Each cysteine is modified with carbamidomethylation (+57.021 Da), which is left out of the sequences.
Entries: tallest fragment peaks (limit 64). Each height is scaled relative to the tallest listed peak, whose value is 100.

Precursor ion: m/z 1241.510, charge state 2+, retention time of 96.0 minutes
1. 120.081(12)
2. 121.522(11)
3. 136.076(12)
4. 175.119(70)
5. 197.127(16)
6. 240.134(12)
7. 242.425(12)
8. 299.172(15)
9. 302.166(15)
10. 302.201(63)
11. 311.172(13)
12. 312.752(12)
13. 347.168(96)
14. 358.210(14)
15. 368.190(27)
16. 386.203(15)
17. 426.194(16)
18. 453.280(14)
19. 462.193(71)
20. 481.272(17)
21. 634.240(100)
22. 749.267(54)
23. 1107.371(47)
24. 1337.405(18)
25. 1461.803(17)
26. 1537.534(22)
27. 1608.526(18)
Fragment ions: 634.240 (y6); 347.168 (y3); 462.193 (y4); 175.119 (y1); 749.267 (y7); 1107.371 (y11); 368.190 (b5-H2O); 1537.534 (y15); 1608.526 (y16); 481.272 (b6-H2O); 386.203 (b5); 299.172 (b4); 358.210 (a5); 120.081 (Imm-F)
Top candidate: AGIGSILDFAAEDDGEGDDGDDGDR
Est. probability: 90%
Modified residues: none
Monoisotopic mass: 2481.0052 Da
Explained intensity: 71%
Backbone bonds with an ion: 10 of 24
Species: Phaeodactylum tricornutum
Neutral mass: 2481.005 Da

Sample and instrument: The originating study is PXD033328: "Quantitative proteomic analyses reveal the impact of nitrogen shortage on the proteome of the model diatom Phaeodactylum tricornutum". The specimen is from Phaeodactylum tricornutum. Experimental condition: strain: Pt1 CCMP2561; material: cells; time: 7 days. The peptides result from digestion with trypsin. Acquisition: HCD on Q Exactive HF.